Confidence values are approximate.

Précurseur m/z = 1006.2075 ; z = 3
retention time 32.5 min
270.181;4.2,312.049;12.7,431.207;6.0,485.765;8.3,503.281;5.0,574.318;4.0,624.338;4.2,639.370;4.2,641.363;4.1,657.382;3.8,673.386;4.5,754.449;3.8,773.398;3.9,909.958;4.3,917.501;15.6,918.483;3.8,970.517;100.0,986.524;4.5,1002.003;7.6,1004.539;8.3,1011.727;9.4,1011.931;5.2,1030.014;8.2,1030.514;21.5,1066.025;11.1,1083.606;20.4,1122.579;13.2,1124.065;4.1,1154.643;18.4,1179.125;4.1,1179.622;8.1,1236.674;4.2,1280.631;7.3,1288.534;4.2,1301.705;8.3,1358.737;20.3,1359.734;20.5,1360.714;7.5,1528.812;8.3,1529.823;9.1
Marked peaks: {"y5": 503.281, "y6 +A": 574.318, "y7 +V": 673.386, "y10 +PAE": 970.517, "y10^2": 485.765, "y11 +I": 1083.606, "y12 +A": 1154.643, "y13 +F": 1301.705, "y14 +G": 1358.737, "y16 +GI": 1528.812, "b3 +VIG": 270.181, "b7": 641.363, "b8 +I": 754.449, "b9 +Y": 917.501, "b10 +S": 1004.539, "y25-H2O^2": 1179.622, "b7-NH3": 624.338, "b10-H2O": 986.524, "y14 M+1": 1359.734, "y16 M+1": 1529.823}
Likeliest peptide: VIGVNSAIYSPSGGSVGIGFAIPAEVAEGVAK
Certainty: 90%
Precursor mass error: +3.0 ppm | Bond coverage: 14 of 31 | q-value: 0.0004 | Measured neutral mass: 3015.601 Da | Residues the ladder does not order: V1-G3, V4-A7, P11-V16, G17-I18, P23-E25, E28-K32

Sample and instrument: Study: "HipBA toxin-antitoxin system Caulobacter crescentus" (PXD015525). Organism(s): Caulobacter vibrioides NA1000. The study examines three hipBA toxin-antitoxin modules in Caulobacter crescentus and their role in antibiotic persistence and phosphorylation of aminoacyl-tRNA synthetases. These runs are an initial phosphoproteome of unstressed wild-type NA1000 in exponential growth, analysed as strong cation exchange fractions enriched for phosphopeptides. Conditions of this sample: strain: NA1000; material: cells; genotype: wild type; time: exponential phase; medium: PYE; extract: SCX fraction, IMAC phosphopeptide enrichment. Digestion of the proteins employed trypsin. The fragmentation method was HCD, and the measurements were made on Q Exactive.